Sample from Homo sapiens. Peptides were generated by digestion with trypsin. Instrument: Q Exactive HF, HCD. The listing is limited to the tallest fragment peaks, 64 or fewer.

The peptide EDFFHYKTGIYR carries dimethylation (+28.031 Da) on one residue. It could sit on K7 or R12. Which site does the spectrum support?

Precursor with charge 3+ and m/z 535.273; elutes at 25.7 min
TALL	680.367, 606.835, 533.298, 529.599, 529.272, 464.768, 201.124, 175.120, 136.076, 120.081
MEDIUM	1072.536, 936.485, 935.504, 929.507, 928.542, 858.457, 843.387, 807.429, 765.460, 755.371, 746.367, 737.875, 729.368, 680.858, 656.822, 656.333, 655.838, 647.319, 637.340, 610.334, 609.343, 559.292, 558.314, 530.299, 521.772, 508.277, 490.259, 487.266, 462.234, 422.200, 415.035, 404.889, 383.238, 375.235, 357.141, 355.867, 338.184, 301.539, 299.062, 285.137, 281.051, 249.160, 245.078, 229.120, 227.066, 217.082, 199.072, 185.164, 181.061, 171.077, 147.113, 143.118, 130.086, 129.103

Answer: K7 (EDFFHYK(me2)TGIYR). There is a fit between y1 at 175.120, y2 at 338.184 and y5 at 609.343 and K7, and none between y1 at 175.120, y2 at 338.184 and y5 at 609.343 and R12.

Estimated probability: 90%
Fragment ions:
120.081,Imm-F
533.298,y8++
136.076,Imm-Y
464.768,y7++
606.835,y9++
175.120,y1
529.599,parent-NH3+++
529.272,parent-H2O+++
680.367,y10++
609.343,y5
737.875,y11++
928.542,y7
245.078,b2
285.137,int(FH)
765.460,y6
404.889,y9+++
383.238,y6++
217.082,a2
227.066,b2-H2O
729.368,y11-NH3++
338.184,y2